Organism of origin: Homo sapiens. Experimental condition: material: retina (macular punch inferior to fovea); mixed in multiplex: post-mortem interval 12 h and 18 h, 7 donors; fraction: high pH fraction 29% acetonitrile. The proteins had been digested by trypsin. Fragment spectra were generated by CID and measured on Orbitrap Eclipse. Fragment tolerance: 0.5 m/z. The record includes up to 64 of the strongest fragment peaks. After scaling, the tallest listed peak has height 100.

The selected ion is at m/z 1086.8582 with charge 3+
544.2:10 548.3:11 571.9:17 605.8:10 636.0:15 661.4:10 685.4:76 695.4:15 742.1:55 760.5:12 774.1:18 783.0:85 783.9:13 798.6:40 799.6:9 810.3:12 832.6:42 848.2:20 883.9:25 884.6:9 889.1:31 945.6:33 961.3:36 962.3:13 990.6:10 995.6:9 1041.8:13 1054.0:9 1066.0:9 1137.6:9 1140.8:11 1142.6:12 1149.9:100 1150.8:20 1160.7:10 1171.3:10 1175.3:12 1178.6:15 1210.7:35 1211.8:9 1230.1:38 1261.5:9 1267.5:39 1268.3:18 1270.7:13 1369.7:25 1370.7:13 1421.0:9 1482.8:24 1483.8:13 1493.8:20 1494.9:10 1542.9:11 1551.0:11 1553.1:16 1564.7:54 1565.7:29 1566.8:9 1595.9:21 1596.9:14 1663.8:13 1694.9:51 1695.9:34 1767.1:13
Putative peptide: [TMTpro]-TYSWDNAQVILVGNK[TMTpro]C[Trioxidation]DM[Oxidation]EDER
Assignment confidence: tentative
Alternatives: [TMTpro]-TYSWDNAQVLLVGNK[TMTpro]C[Trioxidation]DM[Oxidation]EDER - tentative
The sequence fits with Ile and with Leu.
Neutral mass: 3257.553 Da
Identified fragments (top candidate): 548.3 is y4, 636.0 is b8++, 685.4 is b9++, 695.4 is y5, 742.1 is b10++, 783.0 is y10++, 798.6 is b11++, 810.3 is y6, 832.6 is y11++, 848.2 is b12++, 889.1 is y12++, 945.6 is y13++, 961.3 is y7, 962.3 is y7 13C, 1140.8 is b15-H2O++, 1142.6 is b7, 1149.9 is b15++, 1270.7 is b8, 1369.7 is b9, 1370.7 is b9 13C, 1421.0 is b19++, 1482.8 is b10, 1483.8 is b10 13C, 1542.9 is b21++, 1564.7 is y10, 1565.7 is y10 13C, 1595.9 is b11, 1596.9 is b11 13C, 1663.8 is y11, 1694.9 is b12, 1695.9 is b12 13C